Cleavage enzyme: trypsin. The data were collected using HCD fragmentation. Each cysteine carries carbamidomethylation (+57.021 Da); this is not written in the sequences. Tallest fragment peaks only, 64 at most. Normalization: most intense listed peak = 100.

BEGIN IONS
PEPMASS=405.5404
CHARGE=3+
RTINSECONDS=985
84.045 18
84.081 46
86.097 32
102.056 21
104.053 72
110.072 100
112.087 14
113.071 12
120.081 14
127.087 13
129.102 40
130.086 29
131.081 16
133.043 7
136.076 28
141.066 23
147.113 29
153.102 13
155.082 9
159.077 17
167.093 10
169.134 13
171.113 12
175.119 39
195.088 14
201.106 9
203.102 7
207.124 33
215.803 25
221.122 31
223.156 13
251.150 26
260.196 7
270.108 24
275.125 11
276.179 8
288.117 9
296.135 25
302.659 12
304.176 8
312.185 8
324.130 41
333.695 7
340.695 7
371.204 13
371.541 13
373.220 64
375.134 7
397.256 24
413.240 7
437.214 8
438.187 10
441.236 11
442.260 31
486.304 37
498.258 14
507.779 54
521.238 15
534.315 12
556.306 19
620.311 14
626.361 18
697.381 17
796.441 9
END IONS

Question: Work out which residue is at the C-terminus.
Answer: Lysine, written K.

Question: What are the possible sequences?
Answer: RFHGPVDCVK (99%)

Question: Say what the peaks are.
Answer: 84.081 (imm(K-NH3)), 110.072 (imm(H)), 112.087 (imm(R-NH3)), 120.081 (imm(F)), 129.102 (y1-H2O), 130.086 (y1-NH3), 133.043 (imm(C(cam))), 147.113 (y1), 221.122 (b3 2+), 276.179 (a2), 304.176 (b2), 375.134 (internal-VDC), 413.240 (a3), 441.236 (b3), 498.258 (b4), 521.238 (y4), 620.311 (y5)